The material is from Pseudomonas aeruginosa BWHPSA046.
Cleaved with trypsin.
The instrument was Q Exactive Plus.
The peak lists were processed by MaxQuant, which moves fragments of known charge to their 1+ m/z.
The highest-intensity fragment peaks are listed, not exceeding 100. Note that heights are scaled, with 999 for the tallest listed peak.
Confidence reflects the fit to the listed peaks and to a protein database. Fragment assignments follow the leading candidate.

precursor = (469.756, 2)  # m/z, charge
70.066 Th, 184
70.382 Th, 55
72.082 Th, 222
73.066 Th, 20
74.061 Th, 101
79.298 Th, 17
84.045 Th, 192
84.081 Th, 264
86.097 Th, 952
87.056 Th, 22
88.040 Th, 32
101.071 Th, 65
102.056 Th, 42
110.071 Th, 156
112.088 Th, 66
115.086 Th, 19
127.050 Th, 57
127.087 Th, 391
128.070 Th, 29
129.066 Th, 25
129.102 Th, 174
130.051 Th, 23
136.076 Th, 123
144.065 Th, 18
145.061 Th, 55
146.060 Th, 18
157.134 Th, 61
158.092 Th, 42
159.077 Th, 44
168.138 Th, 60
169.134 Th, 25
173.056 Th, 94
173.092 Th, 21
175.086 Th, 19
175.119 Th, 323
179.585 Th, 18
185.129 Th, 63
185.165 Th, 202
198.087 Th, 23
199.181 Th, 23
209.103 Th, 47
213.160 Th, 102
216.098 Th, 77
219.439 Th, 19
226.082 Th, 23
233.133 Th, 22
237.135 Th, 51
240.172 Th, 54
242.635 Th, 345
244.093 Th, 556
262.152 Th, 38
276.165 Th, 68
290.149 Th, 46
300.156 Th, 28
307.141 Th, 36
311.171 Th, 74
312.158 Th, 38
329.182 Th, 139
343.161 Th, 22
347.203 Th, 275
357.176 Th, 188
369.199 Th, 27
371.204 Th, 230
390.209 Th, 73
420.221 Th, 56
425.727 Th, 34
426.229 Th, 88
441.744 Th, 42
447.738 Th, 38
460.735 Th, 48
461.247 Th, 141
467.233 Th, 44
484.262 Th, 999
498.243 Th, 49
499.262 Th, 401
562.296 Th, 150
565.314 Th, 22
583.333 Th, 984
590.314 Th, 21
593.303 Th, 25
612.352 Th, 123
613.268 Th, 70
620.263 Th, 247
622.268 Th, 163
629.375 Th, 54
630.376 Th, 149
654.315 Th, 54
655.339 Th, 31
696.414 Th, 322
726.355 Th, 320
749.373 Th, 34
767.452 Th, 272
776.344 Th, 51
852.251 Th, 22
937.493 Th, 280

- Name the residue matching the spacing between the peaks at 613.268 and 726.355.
  Taking the difference yields 113.087, in agreement with leucine or isoleucine (L/I), residue mass 113.084.

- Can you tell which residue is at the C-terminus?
  R (arginine).

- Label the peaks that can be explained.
  175.119 = y1; 369.199 = y3; 498.243 = y4; 613.268 = y5; 307.141 = y5++; 726.355 = y6; 420.221 = y7++; 213.160 = b2; 158.092 = y1-NH3; 185.165 = a2; 461.247 = prec-NH3++; 72.082 = Imm-V; 84.045 = Imm-E-H2O; 86.097 = Imm-L/I; 88.040 = Imm-D; 102.056 = Imm-E; 110.071 = Imm-H; 112.088 = Imm-R-NH3

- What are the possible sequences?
  VLLDEHGR 0.98

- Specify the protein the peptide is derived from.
  dihydrouracil dehydrogenase (NAD(+)) (ALP65_01846, A0A069QBP9), residues 338 to 345 (not unique: other genes encoding it, 3).

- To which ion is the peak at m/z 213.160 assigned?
  At m/z 213.160: b2, corresponding to the first 2 residues (VL), charge 1+.

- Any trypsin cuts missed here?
  None.

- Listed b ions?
  b2.